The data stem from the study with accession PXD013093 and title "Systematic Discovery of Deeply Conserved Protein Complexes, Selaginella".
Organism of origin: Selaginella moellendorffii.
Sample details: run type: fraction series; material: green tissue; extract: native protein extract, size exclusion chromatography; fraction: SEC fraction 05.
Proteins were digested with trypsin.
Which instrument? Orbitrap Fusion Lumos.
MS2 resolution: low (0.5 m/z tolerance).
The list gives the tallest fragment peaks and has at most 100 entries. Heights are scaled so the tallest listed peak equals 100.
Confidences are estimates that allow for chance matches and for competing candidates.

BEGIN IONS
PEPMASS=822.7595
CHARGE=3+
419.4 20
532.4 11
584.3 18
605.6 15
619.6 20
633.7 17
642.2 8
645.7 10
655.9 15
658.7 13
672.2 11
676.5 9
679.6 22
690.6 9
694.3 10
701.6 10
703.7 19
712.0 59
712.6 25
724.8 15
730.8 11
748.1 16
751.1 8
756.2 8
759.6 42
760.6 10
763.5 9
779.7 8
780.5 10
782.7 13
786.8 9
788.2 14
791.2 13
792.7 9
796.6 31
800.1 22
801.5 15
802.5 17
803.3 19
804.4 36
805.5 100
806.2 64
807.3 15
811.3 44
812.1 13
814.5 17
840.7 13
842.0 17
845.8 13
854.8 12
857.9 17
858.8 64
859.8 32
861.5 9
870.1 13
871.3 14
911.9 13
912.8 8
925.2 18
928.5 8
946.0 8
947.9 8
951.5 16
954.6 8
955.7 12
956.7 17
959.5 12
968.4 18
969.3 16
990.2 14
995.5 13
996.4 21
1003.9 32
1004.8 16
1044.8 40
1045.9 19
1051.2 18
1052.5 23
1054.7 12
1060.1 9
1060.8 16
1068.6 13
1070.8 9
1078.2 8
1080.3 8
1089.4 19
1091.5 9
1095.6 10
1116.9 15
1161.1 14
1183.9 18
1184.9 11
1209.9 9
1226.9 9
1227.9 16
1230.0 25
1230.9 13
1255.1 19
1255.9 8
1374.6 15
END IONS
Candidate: IDEDHTLTQLANAWVNLALGGSK (very strong)
Formula: C108H172N30O36
Mass error: +0.7 ppm
Intensity explained: 25%
Backbone bonds with an ion: 9 of 22
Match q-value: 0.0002
Observed mass: 2465.257 Da
Order taken from the database: I1-A11, L19-S22
Fragment annotation:
858.8 → y9
712.0 → b13++
759.6 → y8
1044.8 → y10
859.8 → y9 13C
1003.9 → b18++
1230.0 → y12
619.6 → b11++
1045.9 → y10 13C
968.4 → b17++
1161.1 → b22++
911.9 → b16++
1230.9 → y12 13C
854.8 → b15++
532.4 → y6
645.7 → y7
760.6 → y8 13C
676.5 → b12++